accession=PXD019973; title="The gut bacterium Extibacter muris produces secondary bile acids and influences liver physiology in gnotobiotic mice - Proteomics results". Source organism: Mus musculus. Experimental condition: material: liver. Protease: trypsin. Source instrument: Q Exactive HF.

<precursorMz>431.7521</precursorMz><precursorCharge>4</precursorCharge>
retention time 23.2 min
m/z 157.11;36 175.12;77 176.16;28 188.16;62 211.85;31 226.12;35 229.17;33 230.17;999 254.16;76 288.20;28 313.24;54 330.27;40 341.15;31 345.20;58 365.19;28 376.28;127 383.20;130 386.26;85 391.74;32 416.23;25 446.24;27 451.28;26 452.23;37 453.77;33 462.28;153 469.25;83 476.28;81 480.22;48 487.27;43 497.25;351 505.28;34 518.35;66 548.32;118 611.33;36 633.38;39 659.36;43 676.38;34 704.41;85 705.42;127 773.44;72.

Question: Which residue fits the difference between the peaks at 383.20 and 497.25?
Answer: Observed 114.05, residue mass 114.04, matched to asparagine (N).

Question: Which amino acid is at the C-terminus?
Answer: K (lysine).

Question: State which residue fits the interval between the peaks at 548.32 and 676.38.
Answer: Taking the difference yields 128.06, in agreement with glutamine (Q), residue mass 128.06.

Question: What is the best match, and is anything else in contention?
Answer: RPENPK[+229.1629]PQDGK[+229.1629]
Conf.: 99%

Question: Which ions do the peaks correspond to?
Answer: tag ion at 230.17 | b2+ at 254.16 | int. PEN at 341.15 | b3-H2O+ at 365.19 | y1+ at 376.28 | b3+ at 383.20 | a4+ at 469.25 | b6++ at 476.28 | b4-NH3+ at 480.22 | b4+ at 497.25 | y3+ at 548.32 | y4-NH3+ at 659.36 | y4+ at 676.38 | y5+ at 773.44

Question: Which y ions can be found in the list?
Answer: y1, y3, y4 and y5.